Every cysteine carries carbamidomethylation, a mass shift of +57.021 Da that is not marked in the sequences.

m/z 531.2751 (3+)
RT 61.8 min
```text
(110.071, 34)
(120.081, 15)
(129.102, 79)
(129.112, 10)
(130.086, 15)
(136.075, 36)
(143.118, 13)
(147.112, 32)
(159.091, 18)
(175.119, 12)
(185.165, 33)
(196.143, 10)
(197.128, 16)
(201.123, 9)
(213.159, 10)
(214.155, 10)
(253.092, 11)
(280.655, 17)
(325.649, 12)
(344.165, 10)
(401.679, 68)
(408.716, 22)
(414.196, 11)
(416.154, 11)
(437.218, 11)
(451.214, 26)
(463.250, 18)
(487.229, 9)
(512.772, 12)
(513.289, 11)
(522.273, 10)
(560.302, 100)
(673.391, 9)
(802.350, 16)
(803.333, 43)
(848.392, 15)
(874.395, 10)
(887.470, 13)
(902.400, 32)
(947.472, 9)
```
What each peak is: 147.112 [y1] | 463.250 [y4] | 560.302 [y5] | 280.655 [y5++] | 673.391 [y6] | 512.772 [y9++] | 129.102 [y1-H2O] | 130.086 [y1-NH3] | 344.165 [b5-H2O++] | 802.350 [b6-H2O] | 803.333 [b6-NH3] | 401.679 [b6-H2O++] | 902.400 [b7-NH3] | 451.214 [b7-H2O++] | 214.155 [a2] | 185.165 [int VL-CO] | 213.159 [int VL] | 253.092 [int HD] | 414.196 [int PSTQ] | 416.154 [int YHD] | 110.071 [imm(H)] | 136.075 [imm(Y)]
Best match: QLYYHDVLPSTQK - confident
Modified residues: none
Chemical formula: C73H110N18O22
Calculated monoisotopic mass: 1590.8042 Da
Share of listed intensity explained: 74%
Backbone bonds with an ion: 5 of 12
Organism: Bacillus atrophaeus
Precursor neutral mass: 1590.803 Da
Residues whose order the peaks leave open: Q1-Y4, H5-V7, S10-Q12

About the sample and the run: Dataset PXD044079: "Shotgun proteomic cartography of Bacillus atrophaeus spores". The sample derives from Bacillus atrophaeus ATCC 9372. Recorded for this sample: strain: ATCC 9372; material: spores; extract: SDS-PAGE single band, trypsin digest. Proteolysis: trypsin. Which instrument? Q Exactive HF.